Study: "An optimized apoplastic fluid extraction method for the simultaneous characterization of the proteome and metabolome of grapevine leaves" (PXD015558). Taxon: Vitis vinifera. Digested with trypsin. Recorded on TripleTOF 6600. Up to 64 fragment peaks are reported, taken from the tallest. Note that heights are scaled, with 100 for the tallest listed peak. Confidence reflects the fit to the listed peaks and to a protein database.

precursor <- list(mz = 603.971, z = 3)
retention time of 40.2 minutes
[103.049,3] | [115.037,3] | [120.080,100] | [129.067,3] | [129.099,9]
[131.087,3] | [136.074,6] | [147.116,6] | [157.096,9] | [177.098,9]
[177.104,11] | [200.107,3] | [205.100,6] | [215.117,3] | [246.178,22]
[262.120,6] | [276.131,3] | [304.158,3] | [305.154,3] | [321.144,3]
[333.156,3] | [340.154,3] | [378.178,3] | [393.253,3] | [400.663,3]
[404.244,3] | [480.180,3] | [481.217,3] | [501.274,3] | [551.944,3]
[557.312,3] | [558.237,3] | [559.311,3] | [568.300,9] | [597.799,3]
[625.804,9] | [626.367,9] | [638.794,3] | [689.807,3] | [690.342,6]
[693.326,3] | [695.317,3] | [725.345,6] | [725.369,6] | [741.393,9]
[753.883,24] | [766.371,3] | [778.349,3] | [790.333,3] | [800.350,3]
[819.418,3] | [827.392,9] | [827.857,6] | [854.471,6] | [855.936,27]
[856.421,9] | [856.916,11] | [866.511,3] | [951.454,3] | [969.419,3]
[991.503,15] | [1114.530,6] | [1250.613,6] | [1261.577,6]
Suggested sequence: VGFGAQDSGHLNAYFVK (prob. 0.99)
Modifications: none
Formula: C83H120N22O24
Share of listed intensity explained: 67%
Precursor neutral mass: 1808.891 Da
Peak identities: 120.080 -> Imm-F; 855.936 -> y16²⁺; 753.883 -> y14²⁺; 246.178 -> y2; 991.503 -> y8; 177.104 -> int. GF-CO; 129.099 -> a2; 157.096 -> b2; 568.300 -> y10²⁺; 625.804 -> y11²⁺; 741.393 -> y6; 827.392 -> y15²⁺; 136.074 -> Imm-Y; 147.116 -> y1; 205.100 -> int. GF; 262.120 -> int. GFG; 725.369 -> y13²⁺; 854.471 -> y7; 1250.613 -> y11; 129.067 -> int. GA; 200.107 -> int. AQ; 276.131 -> int. FGA; 304.158 -> b3; 333.156 -> int. GFGA; 393.253 -> y3; 551.944 -> y15³⁺; 559.311 -> y10-H2O²⁺